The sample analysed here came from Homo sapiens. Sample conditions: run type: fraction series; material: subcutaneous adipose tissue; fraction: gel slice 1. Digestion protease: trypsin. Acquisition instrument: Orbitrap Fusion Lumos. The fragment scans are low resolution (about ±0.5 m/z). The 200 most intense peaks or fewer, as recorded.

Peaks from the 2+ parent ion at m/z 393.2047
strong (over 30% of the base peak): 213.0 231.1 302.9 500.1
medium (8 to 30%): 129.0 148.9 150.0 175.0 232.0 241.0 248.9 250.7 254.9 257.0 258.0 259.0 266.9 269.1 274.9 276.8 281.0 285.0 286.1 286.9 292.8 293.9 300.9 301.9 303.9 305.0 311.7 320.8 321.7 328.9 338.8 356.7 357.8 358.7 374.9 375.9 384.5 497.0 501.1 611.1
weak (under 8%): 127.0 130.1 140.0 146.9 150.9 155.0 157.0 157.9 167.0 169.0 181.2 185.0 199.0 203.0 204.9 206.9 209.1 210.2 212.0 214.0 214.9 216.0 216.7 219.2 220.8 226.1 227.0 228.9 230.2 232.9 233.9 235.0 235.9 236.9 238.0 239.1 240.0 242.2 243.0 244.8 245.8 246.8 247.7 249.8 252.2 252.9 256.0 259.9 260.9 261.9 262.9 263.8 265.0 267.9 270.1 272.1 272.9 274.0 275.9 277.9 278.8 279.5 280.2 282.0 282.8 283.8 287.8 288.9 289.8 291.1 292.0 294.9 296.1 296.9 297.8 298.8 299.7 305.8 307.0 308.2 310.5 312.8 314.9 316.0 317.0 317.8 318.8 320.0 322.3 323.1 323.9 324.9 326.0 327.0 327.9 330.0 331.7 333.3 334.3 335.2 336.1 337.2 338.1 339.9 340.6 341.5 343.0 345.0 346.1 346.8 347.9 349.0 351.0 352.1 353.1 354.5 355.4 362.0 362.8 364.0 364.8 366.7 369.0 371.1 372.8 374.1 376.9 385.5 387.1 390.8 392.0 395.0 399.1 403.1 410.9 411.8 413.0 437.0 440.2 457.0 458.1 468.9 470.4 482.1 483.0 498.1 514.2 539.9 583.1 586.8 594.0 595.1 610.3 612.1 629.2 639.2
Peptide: REPGGNR
Assignment confidence: very strong
Alternative assignments: none in contention
Precursor mass error: +1.1 ppm | Explained intensity: 9% | Backbone bonds with an ion: 3 of 6 | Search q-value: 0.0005 | Species: Homo sapiens | Observed mass: 784.395 Da | Order taken from the database: R1-E2, P3-G5
Peak identities: y1 (175.0), y5 (500.1), y5++ (250.7), b2 (286.1), b5 (497.0), b6 (611.1), b2-NH3 (269.1), a1 (129.0), b5 isotope (498.1), y5 isotope (501.1)